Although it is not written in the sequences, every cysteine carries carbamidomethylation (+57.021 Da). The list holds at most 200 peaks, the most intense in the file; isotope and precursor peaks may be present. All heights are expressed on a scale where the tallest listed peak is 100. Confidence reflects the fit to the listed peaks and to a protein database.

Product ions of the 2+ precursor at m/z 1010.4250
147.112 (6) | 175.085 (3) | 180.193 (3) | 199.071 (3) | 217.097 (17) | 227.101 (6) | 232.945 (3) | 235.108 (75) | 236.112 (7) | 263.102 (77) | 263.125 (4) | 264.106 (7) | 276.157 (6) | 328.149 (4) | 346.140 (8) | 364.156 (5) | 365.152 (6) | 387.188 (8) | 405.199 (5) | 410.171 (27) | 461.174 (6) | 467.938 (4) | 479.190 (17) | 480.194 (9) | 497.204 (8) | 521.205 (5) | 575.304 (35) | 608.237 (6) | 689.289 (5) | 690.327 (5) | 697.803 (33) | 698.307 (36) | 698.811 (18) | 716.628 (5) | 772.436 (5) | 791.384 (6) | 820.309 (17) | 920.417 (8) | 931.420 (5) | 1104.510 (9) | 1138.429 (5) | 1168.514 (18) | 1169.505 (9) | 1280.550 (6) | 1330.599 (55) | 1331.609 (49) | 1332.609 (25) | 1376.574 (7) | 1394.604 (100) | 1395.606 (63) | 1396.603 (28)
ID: DFFSEPETM[+15.9949]ETDGLEEK
Probability correct: 0.99
Runners-up: none close
Modified residues: oxidation on M9 | Precursor mass error: +2.6 ppm | Neutral mass: 2018.835 Da | Order taken from the database: D1-F2, P6-E7, T8-M9, G13-L14
Marked peaks:
- y1, 147.11
- y2, 276.16
- y3, 405.20
- y5, 575.30
- y6, 690.33
- y7, 791.38
- y8, 920.42
- y10, 1168.51
- y12, 1394.60
- y12 2+, 697.80
- b2, 263.10
- b3, 410.17
- b4, 497.20
- y3-H2O, 387.19
- y10-CH4SO, 1104.51
- y12-CH4SO, 1330.60
- y12-H2O, 1376.57
- y12-NH3 2+, 689.29
- b4-H2O, 479.19
- b5-H2O, 608.24
- a2, 235.11
- int(EP), 227.10
- int(PET), 328.15
- a2 iso1, 236.11
- b2 iso1, 264.11
- b4-H2O iso1, 480.19
- y12 2+ iso1, 698.31
- y12 2+ iso2, 698.81
- y12-CH4SO iso1, 1331.61
- y12-CH4SO iso2, 1332.61
- y12 iso1, 1395.61
- y12 iso2, 1396.60

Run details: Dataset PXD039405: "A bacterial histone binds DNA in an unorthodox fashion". The sample: organism: Bdellovibrio bacteriovorus; material: cells; extract: whole cell extract; method: Q Exactive, HCD, 120 min gradient. Protein cleavage by trypsin. Fragmentation = HCD.